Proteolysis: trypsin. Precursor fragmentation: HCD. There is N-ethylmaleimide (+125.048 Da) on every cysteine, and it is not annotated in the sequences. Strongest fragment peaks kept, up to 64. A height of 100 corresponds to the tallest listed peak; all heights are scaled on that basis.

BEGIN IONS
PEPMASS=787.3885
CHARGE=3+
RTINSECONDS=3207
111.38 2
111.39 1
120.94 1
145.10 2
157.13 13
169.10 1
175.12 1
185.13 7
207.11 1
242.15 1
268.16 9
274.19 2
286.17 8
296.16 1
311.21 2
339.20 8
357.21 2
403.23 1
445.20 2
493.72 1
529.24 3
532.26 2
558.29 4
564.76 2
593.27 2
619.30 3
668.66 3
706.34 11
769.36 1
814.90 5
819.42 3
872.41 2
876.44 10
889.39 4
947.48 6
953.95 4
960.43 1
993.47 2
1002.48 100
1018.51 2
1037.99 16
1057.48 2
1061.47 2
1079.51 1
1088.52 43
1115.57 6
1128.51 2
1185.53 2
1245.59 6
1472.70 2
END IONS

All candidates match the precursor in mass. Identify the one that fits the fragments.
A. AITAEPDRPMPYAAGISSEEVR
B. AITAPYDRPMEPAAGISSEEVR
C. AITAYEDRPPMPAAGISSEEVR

B: AITAPYDRPMEPAAGISSEEVR. b and y ions with a match: 15 for A, 22 for B and 18 for C.

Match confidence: secure, 99%
Explained peaks: 1002.48 = y(18) 2+ | 1088.52 = y(20) 2+ | 1037.99 = y(19) 2+ | 157.13 = a(2) | 706.34 = y(6) | 876.44 = y(8) | 268.16 = b(3)-H2O | 339.20 = b(4)-H2O | 286.17 = b(3) | 185.13 = b(2) | 1245.59 = b(11) | 947.48 = y(9) | 1115.57 = y(11) | 814.90 = y(15) 2+ | 558.29 = y(11) 2+ | 953.95 = y(17) 2+ | 619.30 = y(5) | 819.42 = y(7) | 1472.70 = y(14) | 274.19 = y(2) | 993.47 = y(18)-H2O 2+ | 1018.51 = y(10) | 872.41 = y(16) 2+ | 357.21 = b(4) | 169.10 = internal AP | 175.12 = y(1) | 403.23 = y(3) | 1079.51 = y(20)-H2O 2+ | 242.15 = internal AGI